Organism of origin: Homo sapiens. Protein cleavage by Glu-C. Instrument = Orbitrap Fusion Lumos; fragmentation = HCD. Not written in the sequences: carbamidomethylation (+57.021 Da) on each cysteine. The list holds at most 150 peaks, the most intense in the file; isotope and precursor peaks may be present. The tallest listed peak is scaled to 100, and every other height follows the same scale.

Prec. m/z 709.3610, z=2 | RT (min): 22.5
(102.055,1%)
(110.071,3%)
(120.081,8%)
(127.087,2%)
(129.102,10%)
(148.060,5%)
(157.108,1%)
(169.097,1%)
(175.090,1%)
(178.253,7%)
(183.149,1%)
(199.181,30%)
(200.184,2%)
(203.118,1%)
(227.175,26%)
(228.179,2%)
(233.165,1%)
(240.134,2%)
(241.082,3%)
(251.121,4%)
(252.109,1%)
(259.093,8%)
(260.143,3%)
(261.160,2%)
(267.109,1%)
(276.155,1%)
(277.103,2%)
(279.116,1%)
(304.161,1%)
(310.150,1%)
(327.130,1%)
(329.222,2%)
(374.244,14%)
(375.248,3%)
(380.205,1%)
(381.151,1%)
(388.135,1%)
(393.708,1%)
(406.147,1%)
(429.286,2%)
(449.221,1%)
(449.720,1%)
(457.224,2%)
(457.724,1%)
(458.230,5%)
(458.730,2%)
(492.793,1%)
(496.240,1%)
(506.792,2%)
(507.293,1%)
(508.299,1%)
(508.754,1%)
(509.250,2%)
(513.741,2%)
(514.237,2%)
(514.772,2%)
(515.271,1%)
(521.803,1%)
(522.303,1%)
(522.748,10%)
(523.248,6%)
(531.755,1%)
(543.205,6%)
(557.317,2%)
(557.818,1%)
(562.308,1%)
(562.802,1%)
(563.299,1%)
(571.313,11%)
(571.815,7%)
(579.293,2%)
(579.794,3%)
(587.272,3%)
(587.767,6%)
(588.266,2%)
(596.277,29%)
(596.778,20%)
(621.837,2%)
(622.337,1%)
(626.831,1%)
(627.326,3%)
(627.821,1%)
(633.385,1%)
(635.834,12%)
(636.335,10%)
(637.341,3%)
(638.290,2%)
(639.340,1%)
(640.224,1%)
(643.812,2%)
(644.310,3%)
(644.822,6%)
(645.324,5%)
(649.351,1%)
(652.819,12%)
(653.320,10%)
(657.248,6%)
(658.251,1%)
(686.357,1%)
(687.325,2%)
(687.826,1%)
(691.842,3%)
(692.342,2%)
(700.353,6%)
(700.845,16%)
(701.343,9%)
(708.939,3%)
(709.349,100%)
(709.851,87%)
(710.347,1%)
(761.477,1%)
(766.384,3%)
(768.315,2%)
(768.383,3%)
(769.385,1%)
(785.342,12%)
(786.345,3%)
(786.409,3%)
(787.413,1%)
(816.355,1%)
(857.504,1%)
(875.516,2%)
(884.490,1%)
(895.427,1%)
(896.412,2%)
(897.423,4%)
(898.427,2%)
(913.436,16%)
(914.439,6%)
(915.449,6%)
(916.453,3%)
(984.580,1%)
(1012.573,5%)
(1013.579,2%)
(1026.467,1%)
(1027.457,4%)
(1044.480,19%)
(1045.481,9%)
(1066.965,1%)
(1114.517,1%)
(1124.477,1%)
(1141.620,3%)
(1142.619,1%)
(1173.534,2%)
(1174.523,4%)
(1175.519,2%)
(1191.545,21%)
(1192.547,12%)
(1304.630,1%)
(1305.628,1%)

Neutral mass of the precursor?
Neutral mass = 2 × (m/z − 1.00728) = 1416.707 Da.

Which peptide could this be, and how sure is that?
LLFMKKNHEEE [high]

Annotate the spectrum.
199.181: a2+
596.277: y9++
227.175: b2+
1191.545: y9+
596.778: y9++ M+1
1044.480: y8+
700.845: precursor-NH3++
913.436: y7+
374.244: b3+
652.819: y10++
785.342: y6+
1192.547: y9+ M+1
635.834: b10++
571.313: b9++
636.335: b10++ M+1
522.748: y8++
653.320: y10++ M+1
1045.481: y8+ M+1
701.343: precursor-NH3++ M+1
259.093: y2-H2O+
120.081: immonium F
571.815: b9++ M+1
543.205: y4+
915.449: y7+ M+2
587.767: y9-NH3++
914.439: y7+ M+1
523.248: y8++ M+1
700.353: precursor-H2O++
657.248: y5+
1012.573: b8+
148.060: y1+
1027.457: y8-NH3+
1174.523: y9-NH3+
251.121: int. FM-CO
786.345: y6+ M+1
587.272: y9-H2O++
260.143: int. MK
916.453: y7+ M+3
110.071: immonium H
627.326: b10-NH3++
644.310: y10-NH3++
1141.620: b9+
375.248: b3+ M+1
896.412: y7-NH3+
200.184: a2+ M+1
457.224: y7++
1013.579: b8+ M+1
1175.519: y9-NH3+ M+1
588.266: y9-NH3++ M+1
506.792: b8++
228.179: b2+ M+1
875.516: b7+
1173.534: y9-H2O+
513.741: y8-H2O++
261.160: int. LF
643.812: y10-H2O++
277.103: y2+
768.315: y6-NH3+
509.250: int. KNHE
1026.467: y8-H2O+
381.151: int. NHE
267.109: int. HE
562.802: b9-NH3++
279.116: int. FM
233.165: int. LF-CO
1142.619: b9+ M+1
507.293: b8++ M+1
895.427: y7-H2O+
626.831: b10-H2O++
388.135: y3-H2O+
252.109: int. NH
563.299: b9-NH3++ M+1
457.724: y7++ M+1
761.477: b6+
406.147: y3+
640.224: y5-NH3+
658.251: y5+ M+1
1305.628: y10+ M+1
857.504: b7-H2O+
508.299: int. KKNH
1304.630: y10+
102.055: immonium E
633.385: b5+
562.308: b9-H2O++
984.580: a8+
380.205: int. KNH

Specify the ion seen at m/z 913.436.
The ion observed at m/z 913.436 is y7+. It represents the last 7 residues (KKNHEEE), charge 1+.

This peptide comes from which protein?
Keratin, type I cytoskeletal 18 (KRT18, P05783), residues 210 to 220.

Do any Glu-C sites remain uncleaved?
The peptide has 2, after E9 and E10.

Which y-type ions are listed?
y1, y2, y3, y4, y5, y6, y7, y8, y9 and y10.